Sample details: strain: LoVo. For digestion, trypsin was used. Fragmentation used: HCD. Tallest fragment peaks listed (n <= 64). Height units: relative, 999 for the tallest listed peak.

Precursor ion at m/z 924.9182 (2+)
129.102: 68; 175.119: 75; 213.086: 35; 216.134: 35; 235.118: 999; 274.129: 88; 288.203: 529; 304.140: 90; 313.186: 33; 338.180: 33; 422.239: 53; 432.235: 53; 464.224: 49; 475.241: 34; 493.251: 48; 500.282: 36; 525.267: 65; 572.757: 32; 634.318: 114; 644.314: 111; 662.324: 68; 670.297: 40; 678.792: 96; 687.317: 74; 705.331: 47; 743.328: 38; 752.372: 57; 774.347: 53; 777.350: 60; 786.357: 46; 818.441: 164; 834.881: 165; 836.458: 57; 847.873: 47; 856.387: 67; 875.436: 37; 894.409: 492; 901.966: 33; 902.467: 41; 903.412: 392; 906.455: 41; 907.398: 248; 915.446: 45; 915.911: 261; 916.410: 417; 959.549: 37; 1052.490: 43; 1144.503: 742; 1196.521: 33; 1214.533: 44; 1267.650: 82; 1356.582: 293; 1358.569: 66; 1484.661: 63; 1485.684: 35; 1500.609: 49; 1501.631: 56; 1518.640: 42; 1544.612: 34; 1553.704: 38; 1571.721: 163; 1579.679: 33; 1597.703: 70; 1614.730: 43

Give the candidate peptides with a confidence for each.
[Carbamyl]-HPSKPDPSGEC[Carbamidomethyl]NPDLR (99%)

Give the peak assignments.
175.119,y1
213.086,internal-PD
216.134,internal-SK
288.203,y2
313.186,internal-PSK
475.241,b4-H2O
493.251,b4
500.282,y4
525.267,internal-PSKPD
572.757,y10++
678.792,y12++
687.317,b6-H2O
705.331,b6
774.347,y6
777.350,y14-H2O++
786.357,y14++
834.881,y15++
915.911,p-H2O++
916.410,p-NH3++
1144.503,y10
1356.582,y12
1544.612,b14-NH3
1553.704,y14-H2O
1571.721,y14

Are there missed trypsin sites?
There are none.

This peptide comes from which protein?
Histone-binding protein RBBP4 (RBBP4, Q09028), residues 157 to 172.